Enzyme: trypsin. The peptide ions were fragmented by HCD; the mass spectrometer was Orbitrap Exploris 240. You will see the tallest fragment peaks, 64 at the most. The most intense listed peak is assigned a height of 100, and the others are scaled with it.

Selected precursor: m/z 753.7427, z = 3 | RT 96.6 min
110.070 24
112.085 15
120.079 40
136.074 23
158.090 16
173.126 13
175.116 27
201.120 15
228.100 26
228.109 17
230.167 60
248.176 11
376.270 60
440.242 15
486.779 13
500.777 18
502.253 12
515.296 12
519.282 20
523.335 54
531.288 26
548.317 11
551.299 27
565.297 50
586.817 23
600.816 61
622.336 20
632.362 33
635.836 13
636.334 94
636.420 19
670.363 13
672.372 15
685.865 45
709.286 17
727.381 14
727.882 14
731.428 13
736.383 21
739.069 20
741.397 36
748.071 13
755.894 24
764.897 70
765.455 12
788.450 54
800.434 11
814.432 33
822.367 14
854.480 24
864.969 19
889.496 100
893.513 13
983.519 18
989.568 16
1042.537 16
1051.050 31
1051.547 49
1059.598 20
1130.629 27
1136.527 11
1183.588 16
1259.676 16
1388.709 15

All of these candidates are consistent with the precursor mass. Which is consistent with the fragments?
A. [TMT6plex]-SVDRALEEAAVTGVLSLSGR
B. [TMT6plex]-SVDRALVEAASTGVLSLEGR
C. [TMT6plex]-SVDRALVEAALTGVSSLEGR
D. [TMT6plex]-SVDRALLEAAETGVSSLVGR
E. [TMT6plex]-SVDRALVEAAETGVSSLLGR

It's A: [TMT6plex]-SVDRALEEAAVTGVLSLSGR. For the b and y ions, the match counts are 17 for A, 4 for B, 4 for C, 3 for D and 10 for E.

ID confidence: secure
Ions assigned:
112.085  R-NH3 immonium
158.090  y1-NH3
173.126  internal VT-CO
175.116  y1
201.120  internal VT
230.167  whole tag
500.777  b7++
502.253  y5-NH3
519.282  y5
531.288  b3
565.297  b8++
600.816  b9++
632.362  y6
636.334  b10++
670.363  b4-NH3
685.865  b11++
727.381  b12-H2O++
727.882  b12-NH3++
731.428  y7
736.383  b12++
741.397  b5-NH3
748.071  precursor-NH3+++
755.894  b13-H2O++
764.897  b13++
788.450  y8
814.432  b14++
854.480  b6-NH3
864.969  y17++
889.496  y9
983.519  b7-NH3
1059.598  y11
1130.629  y12
1183.588  b9-NH3
1259.676  y13
1388.709  y14